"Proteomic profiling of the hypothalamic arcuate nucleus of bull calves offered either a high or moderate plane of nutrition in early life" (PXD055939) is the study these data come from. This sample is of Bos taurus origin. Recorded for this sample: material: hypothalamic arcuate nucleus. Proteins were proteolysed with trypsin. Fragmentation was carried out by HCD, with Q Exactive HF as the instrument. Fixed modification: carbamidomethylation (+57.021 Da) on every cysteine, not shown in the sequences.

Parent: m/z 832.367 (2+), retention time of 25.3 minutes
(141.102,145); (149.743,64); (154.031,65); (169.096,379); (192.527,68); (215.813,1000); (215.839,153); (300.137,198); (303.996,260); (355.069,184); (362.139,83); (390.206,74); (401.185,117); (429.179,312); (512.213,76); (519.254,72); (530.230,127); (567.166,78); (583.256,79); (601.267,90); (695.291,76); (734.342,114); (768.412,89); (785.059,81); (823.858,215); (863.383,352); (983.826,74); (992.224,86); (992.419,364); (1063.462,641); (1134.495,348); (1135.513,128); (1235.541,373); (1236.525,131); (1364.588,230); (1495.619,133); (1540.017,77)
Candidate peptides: {"PAMETAAEENTEQSR": "99%"}
Formula: C65H106N20O29S; Calculated monoisotopic mass: 1662.7155 Da; Share of listed intensity explained: 63%; Cleavages seen: 10 of 14; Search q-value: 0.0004; Organism: Bos taurus; Residues whose order the peaks leave open: P1-A2, N10-T11, Q13-R15
Peaks accounted for: 1063.462: y9; 169.096: b2; 1235.541: y11; 992.419: y8; 863.383: y7; 1134.495: y10; 429.179: b4; 1364.588: y12; 823.858: parent-NH3++; 300.137: b3; 141.102: a2; 1495.619: y13; 530.230: b5; 401.185: a4; 734.342: y6; 601.267: b6; 362.139: int. MET; 583.256: b6-H2O; 512.213: b5-H2O; 390.206: y3; 519.254: y4